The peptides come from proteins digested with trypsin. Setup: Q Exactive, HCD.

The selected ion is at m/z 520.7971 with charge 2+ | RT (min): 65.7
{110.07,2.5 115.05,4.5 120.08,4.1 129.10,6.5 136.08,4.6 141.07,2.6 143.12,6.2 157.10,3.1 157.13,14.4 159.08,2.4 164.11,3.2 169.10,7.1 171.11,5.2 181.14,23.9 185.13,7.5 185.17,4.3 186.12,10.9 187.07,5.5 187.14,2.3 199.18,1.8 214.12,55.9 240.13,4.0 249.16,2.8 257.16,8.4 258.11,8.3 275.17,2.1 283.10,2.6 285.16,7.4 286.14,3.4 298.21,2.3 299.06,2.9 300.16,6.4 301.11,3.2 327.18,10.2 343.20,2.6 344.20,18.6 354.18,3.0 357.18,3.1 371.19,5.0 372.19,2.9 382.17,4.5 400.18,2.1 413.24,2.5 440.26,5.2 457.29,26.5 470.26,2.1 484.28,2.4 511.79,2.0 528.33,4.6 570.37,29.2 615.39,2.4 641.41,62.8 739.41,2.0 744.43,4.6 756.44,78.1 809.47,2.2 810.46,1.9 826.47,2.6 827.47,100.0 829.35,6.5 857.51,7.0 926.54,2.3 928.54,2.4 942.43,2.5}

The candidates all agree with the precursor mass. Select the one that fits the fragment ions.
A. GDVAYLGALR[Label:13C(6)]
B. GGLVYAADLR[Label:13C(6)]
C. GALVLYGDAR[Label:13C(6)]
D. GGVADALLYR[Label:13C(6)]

Candidate D, GGVADALLYR[Label:13C(6)].

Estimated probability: 0.99
Peaks accounted for: y7 (827.47), y6 (756.44), y5 (641.41), b3 (214.12), y4 (570.37), y3 (457.29), y1 (181.14), y2 (344.20), AL-28 internal (157.13), a3 (186.12), y2-17 (327.18), a4 (257.16), ADA internal (258.11), AL internal (185.13), b4 (285.16), GV-28 internal (129.10), DAL internal (300.16), VA-28 internal (143.12), AD internal (187.07), VA internal (171.11), y3-17 (440.26), ADAL internal (371.19), imm(Y) (136.08), b2 (115.05), b5-18 (382.17), VAD internal (286.14), y1-17 (164.11), VADA internal (357.18), GV internal (157.10), DALL internal (413.24), AD-28 internal (159.08), ALL internal (298.21), y8 (926.54), y7-18 (809.47), b5 (400.18), y6-17 (739.41), parent-18^2+ (511.79)